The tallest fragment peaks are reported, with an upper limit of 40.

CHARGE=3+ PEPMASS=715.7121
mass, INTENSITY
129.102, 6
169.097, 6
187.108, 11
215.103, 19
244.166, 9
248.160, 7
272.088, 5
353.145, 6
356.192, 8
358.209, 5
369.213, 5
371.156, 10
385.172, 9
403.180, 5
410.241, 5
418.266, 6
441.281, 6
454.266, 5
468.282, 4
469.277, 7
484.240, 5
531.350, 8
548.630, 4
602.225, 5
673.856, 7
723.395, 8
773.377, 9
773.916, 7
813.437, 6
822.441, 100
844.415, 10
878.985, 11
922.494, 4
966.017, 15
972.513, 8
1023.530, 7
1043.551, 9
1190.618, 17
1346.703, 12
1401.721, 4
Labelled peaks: 244.17 = y(2); 358.21 = y(3); 773.38 = y(7); 844.42 = y(8); 972.51 = y(9); 1043.55 = y(10); 1190.62 = y(11); 1346.70 = y(13); 673.86 = y(13)²⁺; 723.40 = y(14)²⁺; 773.92 = y(15)²⁺; 822.44 = y(16)²⁺; 878.99 = y(17)²⁺; 922.49 = y(18)²⁺; 966.02 = y(19)²⁺; 1023.53 = y(20)²⁺; 215.10 = b(2); 129.10 = y(1)-H2O; 813.44 = y(16)-H2O²⁺; 371.16 = b(4)-H2O; 484.24 = b(5)-H2O; 187.11 = a(2); 403.18 = int DSSL; 454.27 = int PTVGV
What it could be:
  VDSSLPTVGVFAKATAQDNPK [0.99]
Calculated mass: 2144.1113 Da
Share of listed intensity explained: 76%
Bonds covered: 15 of 20
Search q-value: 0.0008

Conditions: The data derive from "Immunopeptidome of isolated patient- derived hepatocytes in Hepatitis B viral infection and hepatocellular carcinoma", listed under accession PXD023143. Organism of origin: Homo sapiens. The sample: extract: HLA-I bound peptides (immunoprecipitation). Digestion: none; peptides measured without protease treatment. Instrument and fragmentation method: Orbitrap Fusion Lumos, HCD.